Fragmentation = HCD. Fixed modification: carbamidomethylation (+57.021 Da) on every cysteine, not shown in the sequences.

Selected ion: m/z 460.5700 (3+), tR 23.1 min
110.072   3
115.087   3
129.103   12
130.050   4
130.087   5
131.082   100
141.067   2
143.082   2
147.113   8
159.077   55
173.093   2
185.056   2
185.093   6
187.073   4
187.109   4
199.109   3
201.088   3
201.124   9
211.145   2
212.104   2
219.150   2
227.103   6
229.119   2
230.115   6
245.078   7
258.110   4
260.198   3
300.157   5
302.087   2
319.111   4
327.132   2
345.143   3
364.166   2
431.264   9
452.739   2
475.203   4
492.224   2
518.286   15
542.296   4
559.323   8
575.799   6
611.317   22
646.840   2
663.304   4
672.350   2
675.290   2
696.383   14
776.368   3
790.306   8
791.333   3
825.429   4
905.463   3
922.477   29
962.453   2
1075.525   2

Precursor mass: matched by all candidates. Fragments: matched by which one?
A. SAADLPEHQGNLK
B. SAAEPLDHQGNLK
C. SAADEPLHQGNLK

A
How many b and y ions does each candidate match? 14 for A, 10 for B and 12 for C.

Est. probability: 0.99
Peak annotations:
imm(H): 110.072
internal AA-CO: 115.087
y1-H2O: 129.103
y1-NH3: 130.087
a2: 131.082
b2-H2O: 141.067
internal AA: 143.082
y1: 147.113
b2: 159.077
internal AD: 187.073
internal PE-CO: 199.109
internal DL-CO: 201.124
internal LP: 211.145
b3-H2O: 212.104
internal PE: 227.103
internal DL: 229.119
b3: 230.115
internal AAD: 258.110
y2: 260.198
internal ADL: 300.157
b4-H2O: 327.132
b4: 345.143
internal PEH: 364.166
y4: 431.264
y8-H2O++: 452.739
internal PEHQ: 492.224
y9++: 518.286
y5-NH3: 542.296
y5: 559.323
y10++: 575.799
y11++: 611.317
y12++: 646.840
y6: 696.383
y7: 825.429
y8: 922.477